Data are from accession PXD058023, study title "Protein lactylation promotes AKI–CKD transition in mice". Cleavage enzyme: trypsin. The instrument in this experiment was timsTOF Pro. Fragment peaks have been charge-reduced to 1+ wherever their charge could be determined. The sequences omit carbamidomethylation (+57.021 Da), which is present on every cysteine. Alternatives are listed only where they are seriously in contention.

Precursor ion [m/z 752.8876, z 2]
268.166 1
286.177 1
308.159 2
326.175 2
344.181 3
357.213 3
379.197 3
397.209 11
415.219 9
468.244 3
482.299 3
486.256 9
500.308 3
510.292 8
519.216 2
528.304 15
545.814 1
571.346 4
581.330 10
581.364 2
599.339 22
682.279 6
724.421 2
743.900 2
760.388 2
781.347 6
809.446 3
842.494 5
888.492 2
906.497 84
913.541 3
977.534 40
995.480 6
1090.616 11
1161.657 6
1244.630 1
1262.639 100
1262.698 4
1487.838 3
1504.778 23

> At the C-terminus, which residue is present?
Arginine, written R.

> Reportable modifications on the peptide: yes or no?
Yes, specifically hydroxyisobutyrylation on K6.

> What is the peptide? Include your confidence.
LEPGLK(+86.04)VYGGDDR
Match probability: 0.90
Alternative assignments: -

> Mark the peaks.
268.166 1 int. PGL
286.177 1 none
308.159 2 none
326.175 2 none
344.181 3 none
357.213 3 none
379.197 3 b4-H2O
397.209 11 b4
415.219 9 none
468.244 3 none
482.299 3 a5
486.256 9 none
500.308 3 none
510.292 8 b5
519.216 2 y5
528.304 15 none
545.814 1 none
571.346 4 none
581.330 10 none
581.364 2 int. PGLK(+86.04)V
599.339 22 none
682.279 6 y6
724.421 2 b6
743.900 2 none
760.388 2 none
781.347 6 y7
809.446 3 none
842.494 5 none
888.492 2 none
906.497 84 none
913.541 3 none
977.534 40 none
995.480 6 y8
1090.616 11 none
1161.657 6 none
1244.630 1 y11-H2O
1262.639 100 y11
1262.698 4 none
1487.838 3 none
1504.778 23 none

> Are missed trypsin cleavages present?
Zero missed sites.

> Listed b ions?
b4, b5 and b6.

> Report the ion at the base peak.
For m/z 1262.639, the assignment is y11: the last 11 residues (PGLKVYGGDDR), charge 1+.

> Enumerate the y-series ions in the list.
y5, y6, y7, y8 and y11.